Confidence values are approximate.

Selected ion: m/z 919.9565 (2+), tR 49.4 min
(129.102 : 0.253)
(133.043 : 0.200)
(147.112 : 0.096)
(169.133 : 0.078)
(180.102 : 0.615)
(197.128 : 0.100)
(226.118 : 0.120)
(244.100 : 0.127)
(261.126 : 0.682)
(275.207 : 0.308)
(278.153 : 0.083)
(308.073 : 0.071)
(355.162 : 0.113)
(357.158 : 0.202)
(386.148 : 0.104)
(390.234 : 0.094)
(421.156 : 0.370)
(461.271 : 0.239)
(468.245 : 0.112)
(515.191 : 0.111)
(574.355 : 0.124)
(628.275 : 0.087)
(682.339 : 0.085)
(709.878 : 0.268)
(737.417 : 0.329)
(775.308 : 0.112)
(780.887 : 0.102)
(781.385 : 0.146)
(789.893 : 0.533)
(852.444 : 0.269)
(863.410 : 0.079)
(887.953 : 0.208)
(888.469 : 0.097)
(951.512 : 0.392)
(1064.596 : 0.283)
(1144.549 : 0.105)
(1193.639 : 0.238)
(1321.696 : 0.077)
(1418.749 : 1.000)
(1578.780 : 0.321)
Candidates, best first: {"LM[Oxidation]C[Carbamidomethyl]PQEIVDYIADKK": "99%"}
Modified residues: oxidation on M2 and carbamidomethylation on C3; Monoisotopic mass: 1837.8954 Da; Precursor error: +1.7 ppm; Share of listed intensity explained: 87%; Bond coverage: 14 of 14; Source protein: Acyl carrier protein, mitochondrial (NDUFAB1, O14561); Species: Homo sapiens; Observed mass: 1837.898 Da
Peak assignments:
129.102,y_1-18
133.043,imm C(cam)
147.112,y_1
197.128,b_2-64
226.118,PQ internal
261.126,b_2
275.207,y_2
308.073,M[Oxidation]C[Carbamidomethyl] internal
355.162,PQE internal
357.158,b_3-64
386.148,C[Carbamidomethyl]PQ internal
390.234,y_3
421.156,b_3
461.271,y_4
468.245,PQEI internal
515.191,C[Carbamidomethyl]PQE internal
574.355,y_5
682.339,PQEIVD internal
709.878,y_12^2
737.417,y_6
775.308,b_6
780.887,y_13-18^2
781.385,y_13-17^2
789.893,y_13^2
852.444,y_7
863.410,y_14^2
887.953,prec-64^2
951.512,y_8
1064.596,y_9
1193.639,y_10
1321.696,y_11
1418.749,y_12
1578.780,y_13

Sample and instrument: The sample material stems from Homo sapiens. Experimental condition: material: right atrium biopsy; clinical group: mitral valve regurgitation; fraction: 9. The enzyme used for digestion was trypsin. Instrument = Q Exactive; fragmentation = HCD.